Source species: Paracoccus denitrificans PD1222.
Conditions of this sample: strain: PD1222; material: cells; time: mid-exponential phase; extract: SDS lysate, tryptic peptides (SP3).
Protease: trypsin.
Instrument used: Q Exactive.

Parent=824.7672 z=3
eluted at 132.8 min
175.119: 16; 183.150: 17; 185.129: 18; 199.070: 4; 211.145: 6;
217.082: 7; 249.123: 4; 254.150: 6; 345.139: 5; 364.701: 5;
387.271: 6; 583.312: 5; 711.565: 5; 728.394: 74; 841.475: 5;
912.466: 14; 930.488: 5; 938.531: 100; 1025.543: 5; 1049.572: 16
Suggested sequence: IASLSELDTIFTDQPLPEDLVR
Match confidence: 0.90
Bonds covered: 6 of 21; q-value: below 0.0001; Taxon: Paracoccus denitrificans; Observed mass: 2471.280 Da; Stretches of unproven order: I1-A2, S3-Q14, P17-D19, L20-V21
Annotation:
175.119  y1
183.150  int PL-CO
185.129  b2
199.070  int SE-H2O
211.145  int PL
217.082  int SE
249.123  int FT
254.150  b3-H2O
345.139  int TDQ
364.701  y6(2+)
387.271  y3
583.312  b6-H2O
728.394  y6
841.475  y7
912.466  b9-H2O
938.531  y8
1025.543  b10-H2O
1049.572  y9-NH3